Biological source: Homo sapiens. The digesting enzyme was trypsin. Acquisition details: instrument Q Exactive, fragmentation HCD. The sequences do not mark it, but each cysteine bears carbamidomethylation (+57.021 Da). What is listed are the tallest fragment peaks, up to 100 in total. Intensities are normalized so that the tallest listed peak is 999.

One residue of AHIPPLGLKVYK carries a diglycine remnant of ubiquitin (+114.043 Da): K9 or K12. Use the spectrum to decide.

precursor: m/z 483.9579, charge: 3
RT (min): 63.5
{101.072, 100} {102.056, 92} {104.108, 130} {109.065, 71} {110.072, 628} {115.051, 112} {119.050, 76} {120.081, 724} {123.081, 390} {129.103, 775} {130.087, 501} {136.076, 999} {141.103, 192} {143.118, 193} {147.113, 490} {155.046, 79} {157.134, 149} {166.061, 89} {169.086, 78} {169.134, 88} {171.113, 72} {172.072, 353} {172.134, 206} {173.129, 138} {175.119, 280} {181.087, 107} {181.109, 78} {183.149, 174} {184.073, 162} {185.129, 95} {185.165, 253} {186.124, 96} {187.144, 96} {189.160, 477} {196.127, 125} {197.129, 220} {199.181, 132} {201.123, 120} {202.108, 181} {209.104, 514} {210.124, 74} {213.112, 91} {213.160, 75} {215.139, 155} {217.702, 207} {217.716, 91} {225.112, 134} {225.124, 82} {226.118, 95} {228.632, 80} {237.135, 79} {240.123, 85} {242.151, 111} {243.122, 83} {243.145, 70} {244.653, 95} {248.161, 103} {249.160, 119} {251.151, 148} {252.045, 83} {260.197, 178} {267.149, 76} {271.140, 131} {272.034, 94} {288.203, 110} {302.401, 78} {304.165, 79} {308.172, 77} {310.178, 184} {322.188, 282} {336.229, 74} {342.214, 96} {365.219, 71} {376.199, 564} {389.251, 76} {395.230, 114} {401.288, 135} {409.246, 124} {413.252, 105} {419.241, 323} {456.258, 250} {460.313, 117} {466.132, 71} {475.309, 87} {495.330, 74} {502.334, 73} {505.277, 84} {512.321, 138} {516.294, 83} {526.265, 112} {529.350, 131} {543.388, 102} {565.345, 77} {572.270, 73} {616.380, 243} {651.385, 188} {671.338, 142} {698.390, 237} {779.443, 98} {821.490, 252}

The site that agrees with y1 at 147.113, y2 at 310.178 and y3 at 409.246 is K9 and not K12. The modification is on K9: AHIPPLGLK[GG]VYK.

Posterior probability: 0.99
Annotation: 110.072 H immonium | 129.103 y1-H2O | 130.087 y1-NH3 | 136.076 Y immonium | 147.113 y1 | 181.109 a2 | 209.104 b2 | 210.124 b4²⁺ | 310.178 y2 | 322.188 b3 | 365.219 internal PPLG | 409.246 y3 | 413.252 internal GLK[GG] | 419.241 b4 | 505.277 internal K[GG]VY | 512.321 internal GLK[GG]V | 516.294 b5 | 651.385 y4 | 821.490 y6